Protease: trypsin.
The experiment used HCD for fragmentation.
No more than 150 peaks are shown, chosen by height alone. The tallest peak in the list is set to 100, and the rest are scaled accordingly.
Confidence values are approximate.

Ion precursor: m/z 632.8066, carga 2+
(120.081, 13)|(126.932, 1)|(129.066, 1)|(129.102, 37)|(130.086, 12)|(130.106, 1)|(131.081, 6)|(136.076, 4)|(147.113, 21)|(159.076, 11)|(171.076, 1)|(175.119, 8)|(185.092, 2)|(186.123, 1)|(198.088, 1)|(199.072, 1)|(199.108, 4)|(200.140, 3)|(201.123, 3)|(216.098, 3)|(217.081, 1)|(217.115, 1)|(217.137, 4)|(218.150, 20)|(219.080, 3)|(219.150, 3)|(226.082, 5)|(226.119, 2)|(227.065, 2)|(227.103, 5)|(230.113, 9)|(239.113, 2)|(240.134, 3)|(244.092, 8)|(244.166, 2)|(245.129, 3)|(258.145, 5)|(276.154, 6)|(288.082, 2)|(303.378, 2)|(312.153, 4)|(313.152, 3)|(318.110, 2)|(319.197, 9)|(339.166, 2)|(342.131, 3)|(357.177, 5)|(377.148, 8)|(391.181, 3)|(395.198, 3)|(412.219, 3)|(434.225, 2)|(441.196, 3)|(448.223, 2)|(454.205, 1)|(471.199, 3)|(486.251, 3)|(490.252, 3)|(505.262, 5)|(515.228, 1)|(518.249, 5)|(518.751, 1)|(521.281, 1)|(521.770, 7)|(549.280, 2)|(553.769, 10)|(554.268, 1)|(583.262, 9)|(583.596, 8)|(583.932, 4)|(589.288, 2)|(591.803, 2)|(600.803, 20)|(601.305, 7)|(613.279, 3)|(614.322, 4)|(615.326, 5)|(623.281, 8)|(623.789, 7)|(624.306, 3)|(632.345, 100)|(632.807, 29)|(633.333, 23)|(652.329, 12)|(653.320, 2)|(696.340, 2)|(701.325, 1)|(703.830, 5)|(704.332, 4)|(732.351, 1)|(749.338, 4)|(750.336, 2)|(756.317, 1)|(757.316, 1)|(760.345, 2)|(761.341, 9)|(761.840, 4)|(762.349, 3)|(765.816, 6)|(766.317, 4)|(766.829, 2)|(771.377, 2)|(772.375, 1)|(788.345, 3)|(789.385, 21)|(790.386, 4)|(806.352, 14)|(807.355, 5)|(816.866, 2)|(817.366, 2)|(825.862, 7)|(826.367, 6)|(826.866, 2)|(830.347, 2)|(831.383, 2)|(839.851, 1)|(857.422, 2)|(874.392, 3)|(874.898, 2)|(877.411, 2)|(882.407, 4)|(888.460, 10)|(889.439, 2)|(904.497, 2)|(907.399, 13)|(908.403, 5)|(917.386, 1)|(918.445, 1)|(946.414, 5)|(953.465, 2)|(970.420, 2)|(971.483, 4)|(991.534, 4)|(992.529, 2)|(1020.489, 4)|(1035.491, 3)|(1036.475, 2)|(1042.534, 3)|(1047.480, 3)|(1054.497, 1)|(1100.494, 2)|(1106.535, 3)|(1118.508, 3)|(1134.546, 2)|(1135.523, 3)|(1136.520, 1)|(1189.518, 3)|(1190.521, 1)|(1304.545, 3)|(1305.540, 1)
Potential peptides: {"SAAM[Oxidation]VHFADTAK": 0.99}
Calculated mass: 1263.5918 Da
Explained intensity: 42%
Backbone bonds with an ion: 11 of 11
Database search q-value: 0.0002
Explained peaks: y1 (147.113), y2 (218.150), y3 (319.197), y4 (434.225), y5 (505.262), y6 (652.329), y7 (789.385), y7(2+) (395.198), y8 (888.460), y9 (1035.491), y9(2+) (518.249), y10 (1106.535), y10(2+) (553.769), y11(2+) (589.288), b2 (159.076), b3 (230.113), b4 (377.148), b6 (613.279), b7 (760.345), b8 (831.383), b9 (946.414), y1-H2O (129.102), y1-NH3 (130.086), y2-H2O (200.140), y2-NH3 (201.123), y7-H2O (771.377), y9-CH4SO(2+) (486.251), y10-CH4SO (1042.534), y10-CH4SO(2+) (521.770), b4-CH4SO (313.152), b5-CH4SO (412.219), b6-CH4SO (549.280), b9-CH4SO (882.407), b10-H2O(2+) (515.228), b11-CH4SO (1054.497), b11-H2O (1100.494), a2 (131.081), a7 (732.351), precursor-CH4SO(2+) (600.803), precursor(2+) (632.807), HFAD internal (471.199), immonium F (120.081), y1-H2O isotope (130.106), y9(2+) isotope (518.751), y10(2+) isotope (554.268), precursor-CH4SO(2+) isotope (601.305), y7-H2O isotope (772.375), y7 isotope (790.386)